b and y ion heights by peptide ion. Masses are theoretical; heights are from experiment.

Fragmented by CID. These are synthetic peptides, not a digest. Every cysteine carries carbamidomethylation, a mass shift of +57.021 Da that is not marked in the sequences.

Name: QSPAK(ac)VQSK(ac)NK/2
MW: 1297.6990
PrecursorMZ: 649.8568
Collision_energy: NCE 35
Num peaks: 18
216.098 2 b2
261.156 3 y2
384.188 10 b4
431.261 4 y3
458.267 4 y7^2
518.293 21 y4
519.783 6 b9^2
542.311 100 y9^2
554.293 3 b5
585.828 2 y10^2
653.362 1 b6
745.420 38 y6
781.420 3 b7
915.526 8 y7
986.563 2 y8
1038.558 1 b9
1083.616 17 y9
1152.601 2 b10

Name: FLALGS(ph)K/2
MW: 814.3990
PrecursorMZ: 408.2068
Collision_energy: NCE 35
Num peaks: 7
242.612 100 y4^2
261.160 19 b2
332.197 5 b3
371.133 3 y3
445.281 1 b4
484.217 4 y4
555.254 30 y5

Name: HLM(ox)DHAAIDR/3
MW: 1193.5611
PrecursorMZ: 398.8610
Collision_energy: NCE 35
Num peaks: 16
175.119 21 y1
251.150 12 b2
273.156 5 y5^2
290.146 5 y2
325.639 100 b5^2
341.685 28 y6^2
361.158 70 b6^2
403.230 14 y3
453.219 2 b8^2
472.716 23 y8^2
474.267 84 y4
510.732 26 b9^2
513.213 14 b4
529.258 47 y9^2
545.304 63 y5
650.271 12 b5